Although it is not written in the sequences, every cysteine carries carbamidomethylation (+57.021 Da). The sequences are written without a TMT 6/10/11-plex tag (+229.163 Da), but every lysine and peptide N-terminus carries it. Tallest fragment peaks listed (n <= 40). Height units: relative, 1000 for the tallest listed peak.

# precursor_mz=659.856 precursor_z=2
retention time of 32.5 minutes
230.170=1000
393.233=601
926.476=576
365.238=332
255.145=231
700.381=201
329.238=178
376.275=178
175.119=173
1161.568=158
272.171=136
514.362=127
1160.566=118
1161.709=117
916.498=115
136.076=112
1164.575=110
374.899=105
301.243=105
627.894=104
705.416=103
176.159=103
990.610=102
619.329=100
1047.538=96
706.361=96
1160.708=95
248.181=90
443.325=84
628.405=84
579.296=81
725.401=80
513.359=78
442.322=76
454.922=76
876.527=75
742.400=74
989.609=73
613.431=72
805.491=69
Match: YPESPLMPR
Probability: 0.99
Chemical formula: C57[13C]4H96N13[15N]O16S
Monoisotopic mass: 1317.6954 Da
Backbone bonds with an ion: 6 of 8
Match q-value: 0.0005
Peak annotations:
136.076: Y immonium
175.119: y1
230.170: intact tag
255.145: y2-NH3
272.171: y2
365.238: a1
393.233: b1
619.329: b3
700.381: y6
706.361: b4
916.498: b6
926.476: y8
1047.538: b7

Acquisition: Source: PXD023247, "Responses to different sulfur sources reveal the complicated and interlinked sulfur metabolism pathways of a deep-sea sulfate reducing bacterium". The sample was sourced from Oceanidesulfovibrio marinus. Sample details: run type: fraction series; strain: CS1; material: cells. Enzyme: trypsin. Spectra from Q Exactive Plus, fragmentation method HCD.